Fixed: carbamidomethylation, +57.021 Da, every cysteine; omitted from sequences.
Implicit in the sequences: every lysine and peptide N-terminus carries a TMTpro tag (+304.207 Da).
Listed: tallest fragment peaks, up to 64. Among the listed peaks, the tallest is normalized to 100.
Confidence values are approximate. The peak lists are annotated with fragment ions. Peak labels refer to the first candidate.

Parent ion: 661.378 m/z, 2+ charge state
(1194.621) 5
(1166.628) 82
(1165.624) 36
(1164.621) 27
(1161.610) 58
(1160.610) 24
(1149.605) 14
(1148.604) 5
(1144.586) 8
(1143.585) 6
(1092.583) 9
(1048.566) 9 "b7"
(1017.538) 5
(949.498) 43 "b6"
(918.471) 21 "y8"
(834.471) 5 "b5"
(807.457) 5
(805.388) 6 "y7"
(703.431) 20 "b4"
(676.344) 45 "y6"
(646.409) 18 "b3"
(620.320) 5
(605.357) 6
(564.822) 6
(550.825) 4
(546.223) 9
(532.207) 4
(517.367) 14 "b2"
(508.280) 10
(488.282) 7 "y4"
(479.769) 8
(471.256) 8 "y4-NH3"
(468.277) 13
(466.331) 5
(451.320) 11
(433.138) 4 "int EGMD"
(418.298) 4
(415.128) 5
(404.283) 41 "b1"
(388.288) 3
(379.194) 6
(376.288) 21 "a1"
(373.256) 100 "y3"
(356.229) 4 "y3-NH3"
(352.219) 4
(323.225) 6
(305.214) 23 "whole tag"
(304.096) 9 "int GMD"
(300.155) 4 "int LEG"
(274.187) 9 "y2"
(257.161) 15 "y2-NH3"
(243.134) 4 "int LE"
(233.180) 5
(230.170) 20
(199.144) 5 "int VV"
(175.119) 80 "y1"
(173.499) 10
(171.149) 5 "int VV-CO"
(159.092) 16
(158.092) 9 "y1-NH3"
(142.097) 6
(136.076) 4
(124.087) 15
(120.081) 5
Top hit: VLEGMDVVR (0.99)
Modifications: only the fixed ones
Elemental formula: C51[13C]7H101N13[15N]2O17S
Theoretical neutral mass: 1320.7396 Da
Intensity explained: 53%
Bond coverage: 8 of 8
Protein: Peptidyl-prolyl cis-trans isomerase B (Ppib, P24368)
Precursor neutral mass: 1320.741 Da
Stretches of unproven order: none

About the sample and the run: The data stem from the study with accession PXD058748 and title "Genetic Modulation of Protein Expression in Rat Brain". Sample species: Rattus norvegicus. Conditions of this sample: material: whole brain. The peptides come from proteins digested with trypsin. Instrument: Orbitrap Fusion; fragmentation: HCD.